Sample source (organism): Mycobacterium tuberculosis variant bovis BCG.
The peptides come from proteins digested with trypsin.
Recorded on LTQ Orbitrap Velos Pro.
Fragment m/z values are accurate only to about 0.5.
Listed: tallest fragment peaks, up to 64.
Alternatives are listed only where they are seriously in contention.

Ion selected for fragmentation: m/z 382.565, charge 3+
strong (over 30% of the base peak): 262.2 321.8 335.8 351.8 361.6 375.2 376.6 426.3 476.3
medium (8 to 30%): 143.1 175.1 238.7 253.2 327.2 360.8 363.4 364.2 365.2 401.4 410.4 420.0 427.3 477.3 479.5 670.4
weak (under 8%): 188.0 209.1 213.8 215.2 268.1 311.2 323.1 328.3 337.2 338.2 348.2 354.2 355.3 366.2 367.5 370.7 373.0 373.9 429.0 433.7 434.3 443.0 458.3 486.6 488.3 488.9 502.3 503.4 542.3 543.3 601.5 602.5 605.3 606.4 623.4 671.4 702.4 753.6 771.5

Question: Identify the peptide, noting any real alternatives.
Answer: [Carbamidomethyl]-LRVPFTLSR, 85%; something unlisted, 15%

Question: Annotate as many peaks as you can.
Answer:
143.1  a1
175.1  y1
238.7  y4++
253.2  b4-H2O++
262.2  y2
327.2  b2
335.8  b5++
351.8  y6-H2O++
360.8  y6++
375.2  y3
376.6  precursor-H2O+++
401.4  y7-H2O++
410.4  y7++
426.3  b3
427.3  b3 isotope
476.3  y4
477.3  y4 isotope
479.5  y8-H2O++
488.3  y8++
623.4  y5
670.4  b5
671.4  b5 isotope
771.5  b6

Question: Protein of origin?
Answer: Type 1 encapsulin shell protein (enc, I6WZG6), residues 78 to 86.

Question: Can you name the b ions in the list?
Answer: b2, b3, b5 and b6.

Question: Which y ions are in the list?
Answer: y1, y2, y3, y4, y5, y6, y7 and y8.